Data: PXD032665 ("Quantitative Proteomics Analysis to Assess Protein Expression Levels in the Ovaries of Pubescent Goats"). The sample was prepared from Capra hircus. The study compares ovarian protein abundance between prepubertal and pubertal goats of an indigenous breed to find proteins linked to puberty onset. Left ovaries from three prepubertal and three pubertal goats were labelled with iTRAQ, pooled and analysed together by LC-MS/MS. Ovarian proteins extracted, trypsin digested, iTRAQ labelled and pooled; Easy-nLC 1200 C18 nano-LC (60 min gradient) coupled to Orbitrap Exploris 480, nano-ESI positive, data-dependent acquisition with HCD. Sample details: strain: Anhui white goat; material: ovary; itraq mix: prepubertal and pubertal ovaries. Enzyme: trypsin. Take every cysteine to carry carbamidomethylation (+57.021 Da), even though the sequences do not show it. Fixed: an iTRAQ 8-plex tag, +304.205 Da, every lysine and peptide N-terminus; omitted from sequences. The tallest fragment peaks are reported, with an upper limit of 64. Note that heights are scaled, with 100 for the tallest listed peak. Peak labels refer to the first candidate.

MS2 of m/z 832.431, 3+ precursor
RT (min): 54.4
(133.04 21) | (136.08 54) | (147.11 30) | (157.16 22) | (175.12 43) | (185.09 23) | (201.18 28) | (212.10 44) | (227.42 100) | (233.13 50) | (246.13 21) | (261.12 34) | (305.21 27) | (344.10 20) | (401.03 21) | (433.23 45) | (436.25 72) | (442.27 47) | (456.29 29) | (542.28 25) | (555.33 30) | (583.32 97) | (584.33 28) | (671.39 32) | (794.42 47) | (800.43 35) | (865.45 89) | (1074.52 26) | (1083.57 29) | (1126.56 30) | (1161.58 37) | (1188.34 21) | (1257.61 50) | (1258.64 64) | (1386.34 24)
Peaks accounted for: b2+ = 583.32, b5+ = 865.45, b1+ = 436.25, imm. Y = 136.08, int. PY-CO = 233.13, y11+ = 1257.61, b4+ = 794.42, int. PN = 212.10, y1+ = 175.12, y7+ = 800.43, int. PY = 261.12, y6+ = 671.39, a2+ = 555.33, y4+ = 456.29, whole tag = 305.21, int. PS = 185.09, imm. C(cam) = 133.04
ID: MFPNAPYLPSCLESQPAIR
Confidence: 0.99
PTMs: only the fixed ones; Formula: C105[13C]7H175N28[15N]O31S2; Matched intensity: 56%; Residues the ladder does not order: P3-N4, P6-L8, P9-L12, S14-Q15, P16-I18